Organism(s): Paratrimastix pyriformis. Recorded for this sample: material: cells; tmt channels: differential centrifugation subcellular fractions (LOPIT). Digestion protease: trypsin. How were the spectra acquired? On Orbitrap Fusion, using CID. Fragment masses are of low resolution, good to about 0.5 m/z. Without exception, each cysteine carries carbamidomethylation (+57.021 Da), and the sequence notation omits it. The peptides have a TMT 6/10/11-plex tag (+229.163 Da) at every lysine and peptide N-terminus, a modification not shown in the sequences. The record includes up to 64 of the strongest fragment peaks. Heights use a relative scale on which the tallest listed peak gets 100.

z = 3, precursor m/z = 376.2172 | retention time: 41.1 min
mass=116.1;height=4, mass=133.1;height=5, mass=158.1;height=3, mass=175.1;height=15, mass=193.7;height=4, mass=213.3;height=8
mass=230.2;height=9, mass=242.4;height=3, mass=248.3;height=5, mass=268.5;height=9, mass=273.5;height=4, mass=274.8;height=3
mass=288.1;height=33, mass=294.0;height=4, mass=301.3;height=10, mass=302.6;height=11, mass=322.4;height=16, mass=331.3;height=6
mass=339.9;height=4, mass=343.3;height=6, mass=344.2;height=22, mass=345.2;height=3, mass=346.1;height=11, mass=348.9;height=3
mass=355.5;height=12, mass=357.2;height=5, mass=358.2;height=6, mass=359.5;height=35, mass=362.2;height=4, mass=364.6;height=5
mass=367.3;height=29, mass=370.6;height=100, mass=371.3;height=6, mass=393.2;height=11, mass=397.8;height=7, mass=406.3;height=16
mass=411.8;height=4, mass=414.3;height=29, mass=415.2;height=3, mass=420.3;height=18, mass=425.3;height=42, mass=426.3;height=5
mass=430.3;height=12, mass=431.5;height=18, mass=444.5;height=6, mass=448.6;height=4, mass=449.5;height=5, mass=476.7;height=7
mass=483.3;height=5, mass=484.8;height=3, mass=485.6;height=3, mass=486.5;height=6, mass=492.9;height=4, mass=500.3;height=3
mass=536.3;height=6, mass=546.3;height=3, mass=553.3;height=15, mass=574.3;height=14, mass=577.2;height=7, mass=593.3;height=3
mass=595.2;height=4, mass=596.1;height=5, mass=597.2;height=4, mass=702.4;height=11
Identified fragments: {"precursor-H2O+++": 370.6, "y_3": 425.3, "y_2": 288.1, "b_2": 414.3, "b_5++": 420.3, "y_4": 553.3, "y_1": 175.1, "b_3": 574.3, "b_4": 702.4, "b_1": 301.3, "y_3++": 213.3, "y_5++": 357.2, "y_3 iso1": 426.3, "y_1-NH3": 158.1, "b_2 iso1": 415.2, "a_3": 546.3}
Potential peptides:
1. ALCQHLR: 99%
PTMs: only the fixed ones
Mass error: +1.6 ppm
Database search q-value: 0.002
From protein: Pentatricopeptide repeat domain-containing protein 1 (PAPYR_2893, A0ABQ8UNC0)
Residues: 265-271
Taxon: Paratrimastix pyriformis
Observed mass: 1125.630 Da
Stretches of unproven order: none